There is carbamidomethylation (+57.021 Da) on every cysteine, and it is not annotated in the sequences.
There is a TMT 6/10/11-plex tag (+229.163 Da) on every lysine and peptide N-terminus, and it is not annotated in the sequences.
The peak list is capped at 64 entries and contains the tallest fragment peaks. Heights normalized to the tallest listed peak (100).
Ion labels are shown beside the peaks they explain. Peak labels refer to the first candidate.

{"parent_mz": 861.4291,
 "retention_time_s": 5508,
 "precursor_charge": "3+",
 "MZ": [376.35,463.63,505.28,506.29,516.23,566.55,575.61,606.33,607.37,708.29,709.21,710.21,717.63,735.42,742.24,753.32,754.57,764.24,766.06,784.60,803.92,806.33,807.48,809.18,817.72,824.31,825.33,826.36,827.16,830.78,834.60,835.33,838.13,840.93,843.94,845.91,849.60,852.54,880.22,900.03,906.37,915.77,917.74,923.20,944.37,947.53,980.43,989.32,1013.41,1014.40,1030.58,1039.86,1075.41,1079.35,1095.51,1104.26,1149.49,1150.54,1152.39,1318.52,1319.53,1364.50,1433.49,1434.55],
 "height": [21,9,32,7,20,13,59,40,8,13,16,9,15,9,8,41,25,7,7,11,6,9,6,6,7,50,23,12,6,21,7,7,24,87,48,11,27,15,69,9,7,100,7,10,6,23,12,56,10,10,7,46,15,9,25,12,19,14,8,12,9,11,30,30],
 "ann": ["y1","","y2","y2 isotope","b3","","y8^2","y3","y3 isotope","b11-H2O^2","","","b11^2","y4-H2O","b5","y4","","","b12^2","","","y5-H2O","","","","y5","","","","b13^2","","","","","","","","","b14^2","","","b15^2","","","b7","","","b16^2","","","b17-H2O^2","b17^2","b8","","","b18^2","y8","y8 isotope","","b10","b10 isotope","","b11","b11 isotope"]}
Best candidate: SQAPETTMDQDPEVAFTEK
Chance of being right: 99%
Other contenders: none close
Mods: only the fixed ones
Elemental formula: C105[13C]8H178N24[15N]2O40S
Calculated monoisotopic mass: 2581.2623 Da
Share of listed intensity explained: 60%
Cleavages seen: 13 of 18
Protein match: RRP12-like protein (Rrp12, Q6P5B0)
Observed mass: 2581.265 Da

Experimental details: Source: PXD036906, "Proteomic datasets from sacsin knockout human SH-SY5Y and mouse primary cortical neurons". The sample derives from Mus musculus. Proteins were digested with trypsin. Ions fragmented via CID. Fragment m/z values are accurate only to about 0.5.